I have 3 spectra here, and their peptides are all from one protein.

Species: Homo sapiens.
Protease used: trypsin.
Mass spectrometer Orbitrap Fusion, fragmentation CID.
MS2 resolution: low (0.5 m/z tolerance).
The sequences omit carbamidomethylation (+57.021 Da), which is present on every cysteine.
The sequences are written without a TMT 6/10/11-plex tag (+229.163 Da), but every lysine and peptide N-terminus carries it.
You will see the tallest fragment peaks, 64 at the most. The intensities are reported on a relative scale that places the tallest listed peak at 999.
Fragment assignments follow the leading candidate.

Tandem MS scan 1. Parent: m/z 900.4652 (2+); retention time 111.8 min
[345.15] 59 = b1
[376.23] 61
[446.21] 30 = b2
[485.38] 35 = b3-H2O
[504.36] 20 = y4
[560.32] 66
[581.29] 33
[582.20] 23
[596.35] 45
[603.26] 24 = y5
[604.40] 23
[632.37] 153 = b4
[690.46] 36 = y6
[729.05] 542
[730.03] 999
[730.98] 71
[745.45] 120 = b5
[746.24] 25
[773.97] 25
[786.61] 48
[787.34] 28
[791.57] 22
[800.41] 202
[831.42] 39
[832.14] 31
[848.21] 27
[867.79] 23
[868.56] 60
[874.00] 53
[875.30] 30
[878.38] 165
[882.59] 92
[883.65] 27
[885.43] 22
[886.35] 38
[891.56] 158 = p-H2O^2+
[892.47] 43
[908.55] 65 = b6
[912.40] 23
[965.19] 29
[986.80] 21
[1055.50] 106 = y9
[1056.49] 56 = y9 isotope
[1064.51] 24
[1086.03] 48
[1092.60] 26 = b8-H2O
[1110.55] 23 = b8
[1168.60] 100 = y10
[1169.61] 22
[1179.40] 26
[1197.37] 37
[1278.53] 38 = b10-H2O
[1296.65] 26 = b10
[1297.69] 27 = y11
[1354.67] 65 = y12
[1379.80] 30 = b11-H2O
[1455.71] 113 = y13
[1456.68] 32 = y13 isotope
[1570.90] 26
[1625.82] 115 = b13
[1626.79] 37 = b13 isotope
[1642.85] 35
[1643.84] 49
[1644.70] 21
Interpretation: DTGEIYTTSVTLDR
Chance of being right: 99%

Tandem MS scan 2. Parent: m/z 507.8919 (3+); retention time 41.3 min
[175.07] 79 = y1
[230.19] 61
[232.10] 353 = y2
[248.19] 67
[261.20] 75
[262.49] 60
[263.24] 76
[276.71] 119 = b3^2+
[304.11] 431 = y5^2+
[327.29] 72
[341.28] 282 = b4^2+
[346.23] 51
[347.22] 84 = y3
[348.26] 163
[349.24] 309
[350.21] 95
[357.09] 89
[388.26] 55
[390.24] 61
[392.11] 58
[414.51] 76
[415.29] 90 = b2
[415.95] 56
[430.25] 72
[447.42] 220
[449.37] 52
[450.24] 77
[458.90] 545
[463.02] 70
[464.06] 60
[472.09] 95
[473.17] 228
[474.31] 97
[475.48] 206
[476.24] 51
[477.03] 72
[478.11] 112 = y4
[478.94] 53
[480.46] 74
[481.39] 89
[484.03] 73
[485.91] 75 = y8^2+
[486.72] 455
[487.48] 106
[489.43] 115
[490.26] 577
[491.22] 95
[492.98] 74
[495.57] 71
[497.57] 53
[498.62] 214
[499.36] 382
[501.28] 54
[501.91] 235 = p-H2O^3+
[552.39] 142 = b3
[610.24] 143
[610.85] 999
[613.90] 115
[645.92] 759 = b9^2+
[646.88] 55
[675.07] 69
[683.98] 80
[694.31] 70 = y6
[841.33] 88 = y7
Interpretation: GQHEM(ox)SEMDGR
Chance of being right: 85%
Could also be: GQHEMSEM(ox)DGR, probability 10%

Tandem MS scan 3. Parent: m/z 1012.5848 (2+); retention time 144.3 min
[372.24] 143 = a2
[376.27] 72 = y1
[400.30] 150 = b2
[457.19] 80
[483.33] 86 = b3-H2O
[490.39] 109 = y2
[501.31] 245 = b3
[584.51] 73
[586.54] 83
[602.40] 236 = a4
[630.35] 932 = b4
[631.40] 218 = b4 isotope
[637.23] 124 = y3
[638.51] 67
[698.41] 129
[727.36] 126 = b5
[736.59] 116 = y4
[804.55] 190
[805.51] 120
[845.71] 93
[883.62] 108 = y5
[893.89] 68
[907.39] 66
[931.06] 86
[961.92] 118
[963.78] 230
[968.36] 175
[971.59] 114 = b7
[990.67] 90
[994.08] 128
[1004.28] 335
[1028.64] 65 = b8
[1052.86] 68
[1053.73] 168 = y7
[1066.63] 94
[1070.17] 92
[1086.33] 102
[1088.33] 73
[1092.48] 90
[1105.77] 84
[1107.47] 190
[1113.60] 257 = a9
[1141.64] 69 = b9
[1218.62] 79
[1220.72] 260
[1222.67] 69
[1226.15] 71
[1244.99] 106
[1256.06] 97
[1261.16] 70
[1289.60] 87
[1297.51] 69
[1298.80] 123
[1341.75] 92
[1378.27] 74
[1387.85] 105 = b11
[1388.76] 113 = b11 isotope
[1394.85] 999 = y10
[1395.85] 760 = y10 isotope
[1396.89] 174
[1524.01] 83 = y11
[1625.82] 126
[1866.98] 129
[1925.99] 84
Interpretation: GITEPPFGIFVFNK
Chance of being right: 99%

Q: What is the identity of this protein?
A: Desmoglein-2 (DSG2, Q14126).

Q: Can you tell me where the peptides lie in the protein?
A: GITEPPFGIFVFNK (93-106), DTGEIYTTSVTLDR (216-229), GQHEMSEMDGR (707-717).

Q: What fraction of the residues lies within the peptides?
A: The peptides include 39 of the 1118 residues of the protein (3%).